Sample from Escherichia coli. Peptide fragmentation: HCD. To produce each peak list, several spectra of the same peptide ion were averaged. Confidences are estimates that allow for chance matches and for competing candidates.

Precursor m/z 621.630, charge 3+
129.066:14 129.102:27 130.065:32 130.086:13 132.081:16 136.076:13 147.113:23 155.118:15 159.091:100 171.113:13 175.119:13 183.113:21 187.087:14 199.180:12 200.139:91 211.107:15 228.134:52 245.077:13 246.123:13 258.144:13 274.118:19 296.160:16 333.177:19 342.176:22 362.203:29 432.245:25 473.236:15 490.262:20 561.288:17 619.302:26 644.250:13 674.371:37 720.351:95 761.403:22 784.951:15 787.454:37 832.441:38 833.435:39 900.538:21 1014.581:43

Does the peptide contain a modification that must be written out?
No, nothing to report.

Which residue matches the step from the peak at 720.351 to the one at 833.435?
Observed 113.084, residue mass 113.084, matched to leucine or isoleucine (L/I).

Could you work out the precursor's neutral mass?
Result 1861.868 Da; calc: (m/z − 1.00728) × 3.

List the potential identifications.
1. AGADEEALSWLTEQSQK - 99%

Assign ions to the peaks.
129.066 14 b(2)
129.102 27 y(1)-H2O
130.065 32 ?
130.086 13 y(1)-NH3
132.081 16 ?
136.076 13 ?
147.113 23 y(1)
155.118 15 ?
159.091 100 imm W
171.113 13 ?
175.119 13 ?
183.113 21 ?
187.087 14 ?
199.180 12 ?
200.139 91 ?
211.107 15 ?
228.134 52 ?
245.077 13 ?
246.123 13 ?
258.144 13 y(2)-NH3
274.118 19 ?
296.160 16 ?
333.177 19 ?
342.176 22 ?
362.203 29 y(3)
432.245 25 ?
473.236 15 y(4)-NH3
490.262 20 y(4)
561.288 17 ?
619.302 26 y(5)
644.250 13 b(7)
674.371 37 ?
720.351 95 y(6)
761.403 22 ?
784.951 15 ?
787.454 37 ?
832.441 38 ?
833.435 39 y(7)
900.538 21 ?
1014.581 43 ?

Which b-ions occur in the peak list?
b2 and b7.

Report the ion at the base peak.
The annotation at m/z 159.091 is imm W, which stands for the immonium ion of tryptophan.

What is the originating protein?
Pyrimidine monooxygenase RutA (rutA, P75898), residues 280 to 296.